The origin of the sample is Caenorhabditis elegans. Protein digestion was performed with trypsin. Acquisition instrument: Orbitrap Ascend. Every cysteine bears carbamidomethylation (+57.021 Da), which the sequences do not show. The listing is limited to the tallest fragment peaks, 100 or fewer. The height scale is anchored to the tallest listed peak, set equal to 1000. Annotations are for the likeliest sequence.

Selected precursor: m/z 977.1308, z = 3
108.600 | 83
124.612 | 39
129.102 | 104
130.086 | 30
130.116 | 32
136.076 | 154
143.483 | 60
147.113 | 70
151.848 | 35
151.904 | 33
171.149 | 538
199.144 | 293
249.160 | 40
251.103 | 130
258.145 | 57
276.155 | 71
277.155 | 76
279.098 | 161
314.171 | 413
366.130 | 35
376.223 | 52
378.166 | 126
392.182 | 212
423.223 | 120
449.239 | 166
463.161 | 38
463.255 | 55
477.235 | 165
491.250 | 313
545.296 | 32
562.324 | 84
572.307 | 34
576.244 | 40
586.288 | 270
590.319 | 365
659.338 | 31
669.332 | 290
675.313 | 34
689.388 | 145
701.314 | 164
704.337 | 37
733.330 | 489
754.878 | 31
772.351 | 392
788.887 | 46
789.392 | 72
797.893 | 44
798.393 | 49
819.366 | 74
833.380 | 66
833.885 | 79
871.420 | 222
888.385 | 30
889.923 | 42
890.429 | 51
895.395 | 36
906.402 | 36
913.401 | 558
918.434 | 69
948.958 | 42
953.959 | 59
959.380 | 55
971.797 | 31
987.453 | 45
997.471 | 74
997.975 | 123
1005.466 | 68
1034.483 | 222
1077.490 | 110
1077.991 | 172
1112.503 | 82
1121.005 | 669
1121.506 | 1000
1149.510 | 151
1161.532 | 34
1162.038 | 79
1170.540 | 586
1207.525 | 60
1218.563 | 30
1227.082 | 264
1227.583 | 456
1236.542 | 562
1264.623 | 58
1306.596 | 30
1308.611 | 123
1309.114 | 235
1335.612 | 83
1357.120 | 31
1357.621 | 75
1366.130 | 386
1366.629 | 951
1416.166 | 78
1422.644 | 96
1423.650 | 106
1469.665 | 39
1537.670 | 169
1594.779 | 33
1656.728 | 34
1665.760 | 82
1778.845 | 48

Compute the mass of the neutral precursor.
(m/z − 1.00728) × 3 = 2928.371 Da.

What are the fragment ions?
{"129.102": "y(1)-H2O", "130.086": "y(1)-NH3", "136.076": "immonium Y", "147.113": "y(1)", "171.149": "a(2)", "199.144": "b(2)", "249.160": "int(YL-CO)", "251.103": "int(DY-CO)", "258.145": "y(2)-H2O", "276.155": "y(2)", "277.155": "int(YL)", "279.098": "int(DY)", "314.171": "b(3)", "366.130": "int(SDY)", "376.223": "int(YLV)", "378.166": "y(6)-NH3 2+", "392.182": "int(DYL)", "423.223": "y(3)", "449.239": "a(4)", "463.255": "int(YLVS)", "477.235": "b(4)", "491.250": "int(VDYL)", "562.324": "a(5)", "572.307": "b(5)-H2O", "586.288": "y(4)", "590.319": "b(5)", "689.388": "b(6)", "701.314": "y(5)", "772.351": "y(6)", "788.887": "b(15)-H2O 2+", "789.392": "b(15)-H2O 2+ M+1", "797.893": "b(15) 2+", "798.393": "b(15) 2+ M+1", "833.380": "y(14) 2+", "833.885": "y(14) 2+ M+1", "871.420": "y(7)", "889.923": "y(15) 2+", "890.429": "y(15) 2+ M+1", "918.434": "b(8)-H2O", "953.959": "y(17) 2+", "997.471": "y(18) 2+", "997.975": "y(18) 2+ M+1", "1005.466": "b(9)-H2O", "1034.483": "y(8)", "1077.490": "y(19) 2+", "1077.991": "y(19) 2+ M+1", "1121.005": "y(20) 2+", "1121.506": "y(20) 2+ M+1", "1149.510": "y(9)", "1161.532": "y(21)-H2O 2+", "1162.038": "y(21)-H2O 2+ M+1", "1170.540": "y(21) 2+", "1218.563": "y(22)-NH3 2+", "1227.082": "y(22) 2+", "1227.583": "y(22) 2+ M+1", "1236.542": "y(10)", "1264.623": "b(12)", "1308.611": "y(23) 2+", "1309.114": "y(23) 2+ M+1", "1335.612": "y(11)", "1357.120": "y(24)-H2O 2+", "1357.621": "y(24)-NH3 2+", "1366.130": "y(24) 2+", "1366.629": "y(24) 2+ M+1", "1422.644": "y(12)", "1423.650": "y(12) M+1", "1537.670": "y(13)", "1594.779": "b(15)", "1665.760": "y(14)", "1778.845": "y(15)"}

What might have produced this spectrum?
VVDYLVSCSGALKDSVSDYVADYFEK, 0.99

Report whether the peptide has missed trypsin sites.
1 (after K13).